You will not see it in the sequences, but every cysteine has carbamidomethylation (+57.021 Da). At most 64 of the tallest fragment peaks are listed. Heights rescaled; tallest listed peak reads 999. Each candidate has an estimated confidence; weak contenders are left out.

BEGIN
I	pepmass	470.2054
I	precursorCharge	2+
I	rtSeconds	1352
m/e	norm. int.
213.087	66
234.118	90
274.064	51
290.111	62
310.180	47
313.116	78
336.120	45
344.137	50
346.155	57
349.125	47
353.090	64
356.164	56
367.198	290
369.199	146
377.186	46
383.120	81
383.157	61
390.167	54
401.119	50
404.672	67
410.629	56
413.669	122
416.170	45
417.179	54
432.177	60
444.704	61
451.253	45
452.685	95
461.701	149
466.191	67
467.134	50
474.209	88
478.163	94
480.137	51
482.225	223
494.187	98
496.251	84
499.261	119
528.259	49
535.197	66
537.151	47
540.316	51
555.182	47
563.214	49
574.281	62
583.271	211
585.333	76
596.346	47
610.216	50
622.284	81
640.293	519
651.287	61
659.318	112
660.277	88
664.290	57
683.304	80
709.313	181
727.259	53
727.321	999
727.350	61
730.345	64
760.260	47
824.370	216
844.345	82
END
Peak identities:
ion	m/z
y(3) +GYK	367.198
y(4) +D	482.225
y(5) +T	583.271
y(6) +G	640.293
y(7) +S	727.321
y(8) +P	824.370
b(2) +DP	213.087
y(6)-H2O	622.284
y(7)-H2O	709.313
internal DGY	336.120
Rank 1: DPSGTDGYK - near certain, 99%
Modified residues: none | Formula: C39H58N10O17 | Calculated mass: 938.3981 Da | Precursor mass error: -2.0 ppm | Bonds covered: 6 of 8 | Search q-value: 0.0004 | Protein match: Phosphonates-binding protein (CCNA_00367, A0A0H3C4D8) | Protein positions: 114-122 | Species: Caulobacter vibrioides | Termini: one end was not made by the enzyme | Order taken from the database: G7-K9

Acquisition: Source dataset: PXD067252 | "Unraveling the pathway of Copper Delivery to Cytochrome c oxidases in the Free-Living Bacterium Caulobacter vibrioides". Source species: Caulobacter vibrioides NA1000. Peptides were generated by digestion with trypsin. Instrument | timsTOF Pro.